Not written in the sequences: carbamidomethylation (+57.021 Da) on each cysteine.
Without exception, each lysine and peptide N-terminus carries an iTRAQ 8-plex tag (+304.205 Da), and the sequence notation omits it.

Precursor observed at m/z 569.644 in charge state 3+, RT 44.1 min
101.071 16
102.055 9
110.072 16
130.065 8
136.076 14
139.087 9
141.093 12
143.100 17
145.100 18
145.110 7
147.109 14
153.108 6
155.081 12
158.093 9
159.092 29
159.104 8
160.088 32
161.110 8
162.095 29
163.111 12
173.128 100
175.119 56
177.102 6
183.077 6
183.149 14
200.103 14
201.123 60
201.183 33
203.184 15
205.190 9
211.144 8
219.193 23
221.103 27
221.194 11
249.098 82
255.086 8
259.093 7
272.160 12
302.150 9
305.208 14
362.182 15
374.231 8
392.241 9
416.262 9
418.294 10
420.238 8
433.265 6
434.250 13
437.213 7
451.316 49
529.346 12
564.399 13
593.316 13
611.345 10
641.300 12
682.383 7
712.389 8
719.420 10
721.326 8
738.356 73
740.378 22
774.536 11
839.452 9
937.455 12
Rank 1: SSGGFVWACK
Est. probability: 90%
Calculated monoisotopic mass: 1705.9071 Da
Interpreted peaks:
101.071 16 ?
102.055 9 ?
110.072 16 ?
130.065 8 ?
136.076 14 ?
139.087 9 ?
141.093 12 ?
143.100 17 ?
145.100 18 ?
145.110 7 ?
147.109 14 ?
153.108 6 ?
155.081 12 ?
158.093 9 ?
159.092 29 Imm-W
159.104 8 ?
160.088 32 ?
161.110 8 ?
162.095 29 ?
163.111 12 ?
173.128 100 ?
175.119 56 ?
177.102 6 ?
183.077 6 ?
183.149 14 ?
200.103 14 ?
201.123 60 ?
201.183 33 ?
203.184 15 ?
205.190 9 ?
211.144 8 ?
219.193 23 ?
221.103 27 ?
221.194 11 ?
249.098 82 ?
255.086 8 ?
259.093 7 ?
272.160 12 ?
302.150 9 ?
305.208 14 whole tag
362.182 15 ?
374.231 8 ?
392.241 9 b1
416.262 9 ?
418.294 10 ?
420.238 8 ?
433.265 6 ?
434.250 13 ?
437.213 7 ?
451.316 49 y1
529.346 12 ?
564.399 13 ?
593.316 13 b4
611.345 10 y2
641.300 12 ?
682.383 7 y3
712.389 8 a5
719.420 10 ?
721.326 8 ?
738.356 73 ?
740.378 22 b5
774.536 11 ?
839.452 9 b6
937.455 12 ?

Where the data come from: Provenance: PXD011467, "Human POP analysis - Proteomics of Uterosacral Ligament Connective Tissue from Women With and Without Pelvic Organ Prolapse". The sample analysed here came from Homo sapiens. The sample: material: uterosacral ligament connective tissue. The digest was prepared with trypsin. Mass spectrometer: Q Exactive.